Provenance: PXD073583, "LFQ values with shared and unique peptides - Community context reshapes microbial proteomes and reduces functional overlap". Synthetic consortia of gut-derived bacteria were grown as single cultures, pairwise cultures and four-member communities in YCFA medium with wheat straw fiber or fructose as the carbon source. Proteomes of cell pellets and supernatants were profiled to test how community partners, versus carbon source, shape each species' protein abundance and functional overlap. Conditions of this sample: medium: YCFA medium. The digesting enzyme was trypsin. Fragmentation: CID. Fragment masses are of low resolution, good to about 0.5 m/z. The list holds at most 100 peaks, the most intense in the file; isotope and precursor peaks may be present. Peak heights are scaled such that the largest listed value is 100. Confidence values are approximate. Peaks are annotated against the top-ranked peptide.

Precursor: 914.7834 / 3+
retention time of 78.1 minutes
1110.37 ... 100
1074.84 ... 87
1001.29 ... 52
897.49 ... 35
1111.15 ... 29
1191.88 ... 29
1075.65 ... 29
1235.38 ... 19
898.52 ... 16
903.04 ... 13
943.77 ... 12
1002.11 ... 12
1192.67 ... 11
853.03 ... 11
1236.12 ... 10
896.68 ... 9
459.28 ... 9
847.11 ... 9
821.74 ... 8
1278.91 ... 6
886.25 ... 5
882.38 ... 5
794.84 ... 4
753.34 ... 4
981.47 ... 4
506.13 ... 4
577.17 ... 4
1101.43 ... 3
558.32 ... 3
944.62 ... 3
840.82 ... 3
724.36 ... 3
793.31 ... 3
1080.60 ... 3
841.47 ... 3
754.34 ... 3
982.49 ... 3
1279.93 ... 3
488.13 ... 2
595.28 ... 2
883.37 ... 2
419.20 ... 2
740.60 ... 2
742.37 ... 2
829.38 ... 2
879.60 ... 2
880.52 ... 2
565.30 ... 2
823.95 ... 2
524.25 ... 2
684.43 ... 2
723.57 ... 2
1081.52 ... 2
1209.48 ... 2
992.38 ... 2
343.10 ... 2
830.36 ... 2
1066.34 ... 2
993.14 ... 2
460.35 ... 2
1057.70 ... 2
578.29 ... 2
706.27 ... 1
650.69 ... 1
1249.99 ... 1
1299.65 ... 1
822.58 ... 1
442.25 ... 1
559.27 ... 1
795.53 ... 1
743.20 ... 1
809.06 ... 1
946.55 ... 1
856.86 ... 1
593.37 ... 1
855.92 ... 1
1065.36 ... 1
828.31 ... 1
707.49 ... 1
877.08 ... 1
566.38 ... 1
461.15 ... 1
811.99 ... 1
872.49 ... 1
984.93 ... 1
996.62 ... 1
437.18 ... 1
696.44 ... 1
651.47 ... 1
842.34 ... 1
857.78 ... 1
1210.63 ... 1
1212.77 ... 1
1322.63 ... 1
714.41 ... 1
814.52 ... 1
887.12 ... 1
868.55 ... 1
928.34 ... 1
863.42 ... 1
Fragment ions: 558.32 is y5, 821.74 is y16^2+, 886.25 is y17^2+, 943.77 is y18^2+, 1001.29 is y19^2+, 1074.84 is y20^2+, 1110.37 is y21^2+, 1191.88 is y22^2+, 1235.38 is y23^2+, 823.95 is y23^3+, 1278.91 is y24^2+, 853.03 is y24^3+, 524.25 is b5, 595.28 is b6, 1101.43 is b10, 897.49 is y8-H2O, 577.17 is b6-H2O, 724.36 is b7-H2O, 829.38 is a8, 847.11 is y24-H2O^3+ or y24-NH3^3+, 559.27 is y5 isotope, 578.29 is b6-H2O isotope, 898.52 is y8-H2O isotope
Proposed sequence: DASSYAFDDEGTLAGDVIEIDKGILK
How sure: 90%
Alternatives: -
Mods: none | Elemental formula: C120H188N28O45 | Theoretical neutral mass: 2741.3283 Da | Explained intensity: 62% | Protein: TldD protein (SAMN02745229_00647, A0A1M5TXM7) | Residues: 304-329 | Organism: Butyrivibrio fibrisolvens | Observed mass: 2741.328 Da | Order not shown by the fragments: D1-A2, G11-D21, K22-K26